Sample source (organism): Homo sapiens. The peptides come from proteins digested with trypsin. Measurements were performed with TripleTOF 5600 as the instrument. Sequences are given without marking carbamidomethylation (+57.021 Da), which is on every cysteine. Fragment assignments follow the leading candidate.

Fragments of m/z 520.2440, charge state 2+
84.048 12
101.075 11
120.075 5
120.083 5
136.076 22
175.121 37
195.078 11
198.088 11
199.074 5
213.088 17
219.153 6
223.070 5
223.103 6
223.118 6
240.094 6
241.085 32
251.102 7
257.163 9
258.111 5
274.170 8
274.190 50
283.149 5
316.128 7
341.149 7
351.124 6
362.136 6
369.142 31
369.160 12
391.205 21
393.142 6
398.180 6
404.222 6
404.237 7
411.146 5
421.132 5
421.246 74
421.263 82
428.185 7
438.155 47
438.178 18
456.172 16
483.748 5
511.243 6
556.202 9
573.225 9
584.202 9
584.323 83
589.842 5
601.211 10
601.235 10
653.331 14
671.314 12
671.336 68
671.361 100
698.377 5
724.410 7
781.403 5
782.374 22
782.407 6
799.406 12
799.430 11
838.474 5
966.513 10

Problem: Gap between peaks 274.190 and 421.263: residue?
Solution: The residue matching the gap of 147.073 is phenylalanine (F), residue mass 147.068.

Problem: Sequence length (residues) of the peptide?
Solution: 8 residues.

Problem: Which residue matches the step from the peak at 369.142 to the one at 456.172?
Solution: With a residue mass of 87.032, serine (S) matches the gap of 87.030.

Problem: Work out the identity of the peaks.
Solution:
175.121: y1
274.190: y2
421.263: y3
584.323: y4
671.361: y5
799.406: y6
241.085: b2
369.142: b3
456.172: b4
257.163: y2-17
404.222: y3-17
653.331: y5-18
781.403: y6-18
782.374: y6-17
391.205: y6-18^2
223.070: b2-18
351.124: b3-18
438.155: b4-18
601.235: b5-18
213.088: a2
341.149: a3
428.185: a4
511.243: parent-18^2
258.111: int(EQ)
120.083: imm(F)
136.076: imm(Y)

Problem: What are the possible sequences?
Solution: (-17.03)-QEQSYFVR 99%

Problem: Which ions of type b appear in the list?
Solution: b2, b3 and b4.